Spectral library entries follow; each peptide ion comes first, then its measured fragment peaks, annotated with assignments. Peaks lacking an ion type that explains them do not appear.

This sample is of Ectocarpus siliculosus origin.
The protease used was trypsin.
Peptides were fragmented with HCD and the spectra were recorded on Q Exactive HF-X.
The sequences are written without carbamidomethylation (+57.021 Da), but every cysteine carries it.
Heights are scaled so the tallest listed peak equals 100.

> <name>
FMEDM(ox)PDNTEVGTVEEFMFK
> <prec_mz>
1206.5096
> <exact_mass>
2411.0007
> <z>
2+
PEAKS
201.125 ... 6 "int(TV)"
251.122 ... 38 "a2+"
263.070 ... 14 "int(DM(ox))"
276.172 ... 5 "y2-H2O+"
279.117 ... 34 "b2+"
294.182 ... 34 "y2+"
327.131 ... 13 "int(PDN)"
374.102 ... 31 "int(EDM(ox)-H2O)"
376.119 ... 9 "int(MED)"
392.113 ... 25 "int(EDM(ox))"
408.158 ... 12 "b3+"
425.223 ... 25 "y3+"
428.182 ... 8 "int(PDNT)"
523.189 ... 33 "b4+"
572.291 ... 29 "y4+"
606.220 ... 16 "b5-CH4SO+"
642.229 ... 8 "a5+"
652.215 ... 5 "b5-H2O+"
656.290 ... 12 "int(PDNTEV)"
670.221 ... 30 "b5+"
701.332 ... 24 "y5+"
830.378 ... 41 "y6+"
863.396 ... 8 "y15-NH3++"
871.912 ... 13 "y15++"
929.446 ... 20 "y7+"
936.410 ... 5 "y16-H2O++"
945.413 ... 5 "y16++"
996.349 ... 6 "b8+"
1030.496 ... 14 "y8+"
1069.507 ... 6 "y9-H2O+"
1079.395 ... 5 "b9-H2O+"
1087.515 ... 94 "y9+"
1186.589 ... 43 "y10+"
1297.613 ... 8 "y11-H2O+"
1315.629 ... 31 "y11+"
1416.676 ... 31 "y12+"
1530.733 ... 20 "y13+"
1645.750 ... 12 "y14+"
1724.802 ... 11 "y15-H2O+"
1725.782 ... 21 "y15-NH3+"
1742.801 ... 100 "y15+"
Reliability: very high

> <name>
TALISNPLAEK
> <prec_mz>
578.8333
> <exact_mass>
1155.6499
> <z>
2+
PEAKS
84.045 ... 7 "E-H2O immonium"
84.082 ... 19 "K-NH3 immonium"
86.097 ... 100 "L/I immonium"
87.056 ... 3 "N immonium"
102.056 ... 7 "E immonium"
129.103 ... 26 "y1-H2O+"
130.087 ... 9 "y1-NH3+"
145.098 ... 34 "a2+"
147.113 ... 18 "y1+"
155.082 ... 4 "b2-H2O+"
173.093 ... 53 "b2+"
258.144 ... 3 "y2-H2O+"
268.166 ... 6 "b3-H2O+"
286.177 ... 25 "b3+"
347.195 ... 6 "y3+"
557.331 ... 14 "y5+"
671.372 ... 6 "y6+"
758.405 ... 32 "y7+"
871.489 ... 17 "y8+"
984.575 ... 9 "y9+"
Reliability: very high